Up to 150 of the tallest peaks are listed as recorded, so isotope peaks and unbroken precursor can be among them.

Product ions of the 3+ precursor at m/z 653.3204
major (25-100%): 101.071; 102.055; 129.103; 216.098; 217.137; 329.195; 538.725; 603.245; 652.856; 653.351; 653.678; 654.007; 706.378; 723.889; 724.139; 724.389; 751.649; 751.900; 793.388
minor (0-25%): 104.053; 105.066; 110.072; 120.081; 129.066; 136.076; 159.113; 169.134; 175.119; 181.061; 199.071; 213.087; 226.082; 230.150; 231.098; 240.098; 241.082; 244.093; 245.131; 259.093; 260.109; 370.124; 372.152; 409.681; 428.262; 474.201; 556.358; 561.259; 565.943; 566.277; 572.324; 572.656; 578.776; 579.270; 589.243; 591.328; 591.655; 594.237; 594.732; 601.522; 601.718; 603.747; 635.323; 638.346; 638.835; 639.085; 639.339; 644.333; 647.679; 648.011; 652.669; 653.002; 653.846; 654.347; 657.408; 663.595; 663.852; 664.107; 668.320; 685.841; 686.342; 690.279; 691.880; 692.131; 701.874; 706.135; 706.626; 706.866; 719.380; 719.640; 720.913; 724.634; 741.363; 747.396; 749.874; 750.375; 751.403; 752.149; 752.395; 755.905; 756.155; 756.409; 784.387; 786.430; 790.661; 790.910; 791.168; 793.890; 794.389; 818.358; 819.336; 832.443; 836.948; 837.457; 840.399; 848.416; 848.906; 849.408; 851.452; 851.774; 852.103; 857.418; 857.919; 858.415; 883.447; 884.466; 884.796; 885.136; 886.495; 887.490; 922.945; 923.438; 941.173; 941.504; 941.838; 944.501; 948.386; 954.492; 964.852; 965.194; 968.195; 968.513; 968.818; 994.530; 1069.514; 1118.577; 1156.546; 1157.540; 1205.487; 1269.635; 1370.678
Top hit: IMQSQTLSDASKQAYMR
Est. probability: 99%
Theoretical neutral mass: 1956.9397 Da | Error: -0.2 ppm | Residues whose order the peaks leave open: S11-K12, Q13-M16
Peak labels:
101.07,Imm-Q
104.05,Imm-M
136.08,Imm-Y
175.12,y1
217.14,a2
245.13,b2
578.78,y10²⁺
635.32,y11²⁺
668.32,y5
685.84,y12²⁺
686.34,y12²⁺+i
741.36,y13-NH3²⁺
749.87,y13²⁺
750.38,y13²⁺+i
784.39,y14-H2O²⁺
793.39,y14²⁺
793.89,y14²⁺+i
794.39,y14²⁺+2i
848.42,y15-H2O²⁺
848.91,y15-NH3²⁺
849.41,y15-NH3²⁺+i
857.42,y15²⁺
857.92,y15²⁺+i
858.42,y15²⁺+2i
883.45,y7
922.95,y16²⁺
954.49,y8
1069.51,y9
1156.55,y10
1157.54,y10+i
1269.64,y11
1370.68,y12
Probably co-isolated: NEQAGLVGHRDVTDVTGDRGVTVTETKVPGR, 5+, precursor 653.54. Ions: b2 244.09, y3 329.20, b3 372.15, y4 428.26, y5 556.36, y6 657.41

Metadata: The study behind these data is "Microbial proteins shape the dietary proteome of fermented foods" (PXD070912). Bead-beating lysis in 5% SDS, S-Trap digestion with trypsin, 1 µg peptides on 75 cm PepMap C18 nanoLC, 140 min gradient, Orbitrap Exploris 480 DDA top-15. Conditions of this sample: material: tempeh; extract: SDS lysate, S-Trap tryptic peptides. Proteolytic enzyme: trypsin. The fragmentation method was HCD, and the measurements were made on Orbitrap Exploris 480.